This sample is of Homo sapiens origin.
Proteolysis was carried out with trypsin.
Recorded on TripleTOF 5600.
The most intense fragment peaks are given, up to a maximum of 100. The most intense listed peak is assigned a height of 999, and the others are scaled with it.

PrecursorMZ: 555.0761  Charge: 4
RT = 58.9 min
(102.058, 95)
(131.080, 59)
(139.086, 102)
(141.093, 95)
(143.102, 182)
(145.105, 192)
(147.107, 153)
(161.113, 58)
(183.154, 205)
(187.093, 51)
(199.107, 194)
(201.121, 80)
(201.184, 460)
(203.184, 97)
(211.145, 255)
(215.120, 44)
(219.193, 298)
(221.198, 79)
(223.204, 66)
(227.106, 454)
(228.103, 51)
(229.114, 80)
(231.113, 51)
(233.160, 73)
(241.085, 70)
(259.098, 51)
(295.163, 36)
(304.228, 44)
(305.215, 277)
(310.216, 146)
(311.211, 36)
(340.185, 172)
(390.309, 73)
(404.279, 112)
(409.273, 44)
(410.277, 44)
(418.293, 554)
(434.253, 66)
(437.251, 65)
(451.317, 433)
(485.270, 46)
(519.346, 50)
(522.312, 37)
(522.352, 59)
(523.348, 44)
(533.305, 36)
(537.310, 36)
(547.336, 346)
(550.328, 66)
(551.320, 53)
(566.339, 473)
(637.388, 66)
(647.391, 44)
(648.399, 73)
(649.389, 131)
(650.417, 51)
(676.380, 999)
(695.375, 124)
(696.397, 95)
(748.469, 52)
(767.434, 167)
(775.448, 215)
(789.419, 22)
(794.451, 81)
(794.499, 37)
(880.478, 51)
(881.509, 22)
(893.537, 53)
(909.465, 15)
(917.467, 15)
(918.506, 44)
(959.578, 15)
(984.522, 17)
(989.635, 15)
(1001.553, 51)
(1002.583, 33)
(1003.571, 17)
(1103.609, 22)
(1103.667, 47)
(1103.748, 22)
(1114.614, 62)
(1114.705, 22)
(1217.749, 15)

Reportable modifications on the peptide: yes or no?
Yes; an iTRAQ 8-plex tag on the N-terminus and an iTRAQ 8-plex tag on K14.

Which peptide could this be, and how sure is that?
* (itraq8)-IEEVPELPLVVEDK(itraq8): 99%

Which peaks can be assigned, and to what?
b3 (676.38), b1 (418.29), y2 (566.34), y1 (451.32), b2 (547.34), b4 (775.45), int PEL (340.19), int PELPLV (649.39), y3 (695.38), y4 (794.45), a1 (390.31), a3 (648.40), b7 (1114.61), y5 (893.54), b6 (1001.55), a2 (519.35), y7 (1103.67)

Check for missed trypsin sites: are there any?
The peptide contains none.

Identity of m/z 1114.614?
The m/z 1114.614 peak is b7, meaning the first 7 residues (IEEVPEL), charge 1+.

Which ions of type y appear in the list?
y1, y2, y3, y4, y5 and y7.

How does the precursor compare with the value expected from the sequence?
Referenced to the computed m/z of 555.0764, the error is -0.6 ppm.